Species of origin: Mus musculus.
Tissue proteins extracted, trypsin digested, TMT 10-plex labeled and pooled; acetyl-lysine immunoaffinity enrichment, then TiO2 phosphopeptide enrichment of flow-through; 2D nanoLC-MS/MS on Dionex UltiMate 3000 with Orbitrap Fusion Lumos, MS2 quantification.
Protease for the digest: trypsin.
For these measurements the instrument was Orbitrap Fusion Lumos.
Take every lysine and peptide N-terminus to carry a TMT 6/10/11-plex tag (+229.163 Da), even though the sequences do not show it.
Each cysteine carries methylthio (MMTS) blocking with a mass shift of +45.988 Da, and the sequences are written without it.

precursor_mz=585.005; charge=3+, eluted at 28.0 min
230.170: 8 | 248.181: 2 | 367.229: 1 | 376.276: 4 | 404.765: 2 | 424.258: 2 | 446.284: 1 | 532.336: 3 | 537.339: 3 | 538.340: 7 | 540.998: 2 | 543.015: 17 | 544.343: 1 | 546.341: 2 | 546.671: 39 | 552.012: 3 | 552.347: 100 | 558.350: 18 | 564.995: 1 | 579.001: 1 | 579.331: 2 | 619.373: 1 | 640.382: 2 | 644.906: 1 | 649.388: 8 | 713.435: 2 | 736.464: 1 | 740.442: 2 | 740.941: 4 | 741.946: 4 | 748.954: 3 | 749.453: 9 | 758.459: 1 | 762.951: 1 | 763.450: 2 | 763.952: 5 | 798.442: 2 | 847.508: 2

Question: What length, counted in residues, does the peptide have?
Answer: Residues: 9.

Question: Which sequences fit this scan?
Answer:
1. HLRQT[Phospho]YIRK [near certain]

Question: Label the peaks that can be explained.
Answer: 230.170: tag ion, 367.229: b1, 376.276: y1, 404.765: y4^2, 424.258: b5-98^2, 446.284: y5-98^2, 552.347: precursor-98^3, 579.001: precursor-18^3, 579.331: precursor-17^3, 640.382: b8-98^2, 644.906: y8-98^2, 847.508: b5-98

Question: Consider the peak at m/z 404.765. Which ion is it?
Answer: You are looking at y4^2 at m/z 404.765, which corresponds to the last 4 residues (YIRK), charge 2+.

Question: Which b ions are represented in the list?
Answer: b1.